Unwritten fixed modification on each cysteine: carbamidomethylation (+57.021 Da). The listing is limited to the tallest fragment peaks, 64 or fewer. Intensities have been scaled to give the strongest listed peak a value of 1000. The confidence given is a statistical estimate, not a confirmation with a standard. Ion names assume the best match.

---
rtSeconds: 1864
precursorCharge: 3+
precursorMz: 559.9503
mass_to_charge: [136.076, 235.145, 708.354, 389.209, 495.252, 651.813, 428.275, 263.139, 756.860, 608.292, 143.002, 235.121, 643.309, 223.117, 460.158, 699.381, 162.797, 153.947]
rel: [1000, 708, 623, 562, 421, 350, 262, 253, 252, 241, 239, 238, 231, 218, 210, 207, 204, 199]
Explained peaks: 428.28 y3 | 389.21 y6^2 | 495.25 y8^2 | 608.29 y10^2 | 651.81 y11^2 | 708.35 y12^2 | 263.14 b2 | 643.31 y11-NH3^2 | 235.15 a2 | 235.12 internal HP | 136.08 imm Y
Plausible peptides:
1) VYLSPEPDHPDRPR (90%)
Modifications: none; Chemical formula: C74H112N22O23; Calculated monoisotopic mass: 1676.8271 Da; Mass error: +1.2 ppm; Cleavages seen: 6 of 13

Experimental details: Digestion enzyme: trypsin. Fragmentation by HCD; spectra measured on Q Exactive.